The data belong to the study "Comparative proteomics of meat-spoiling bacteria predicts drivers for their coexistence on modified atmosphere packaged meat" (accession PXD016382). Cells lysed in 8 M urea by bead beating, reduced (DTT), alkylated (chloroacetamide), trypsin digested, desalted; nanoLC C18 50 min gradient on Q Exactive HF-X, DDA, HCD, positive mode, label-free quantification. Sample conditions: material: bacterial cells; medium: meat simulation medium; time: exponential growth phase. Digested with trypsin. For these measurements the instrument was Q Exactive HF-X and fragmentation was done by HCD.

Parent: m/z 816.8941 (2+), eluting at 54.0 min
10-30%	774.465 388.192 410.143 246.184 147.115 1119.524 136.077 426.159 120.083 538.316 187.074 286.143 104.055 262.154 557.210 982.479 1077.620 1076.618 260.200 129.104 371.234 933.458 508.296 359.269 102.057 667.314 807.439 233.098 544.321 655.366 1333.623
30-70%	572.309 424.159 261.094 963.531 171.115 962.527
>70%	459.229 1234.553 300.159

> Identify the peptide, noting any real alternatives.
* IGEVN[+0.9840]GEDYFFVSR (prob. 0.99)

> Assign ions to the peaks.
102.057 = E immonium, 120.083 = F immonium, 136.077 = Y immonium, 171.115 = b2, 262.154 = y2, 286.143 = internal GEV, 300.159 = b3, 508.296 = y4, 655.366 = y5, 667.314 = y11 2+, 933.458 = y7, 1119.524 = y9, 1234.553 = y10, 1333.623 = y11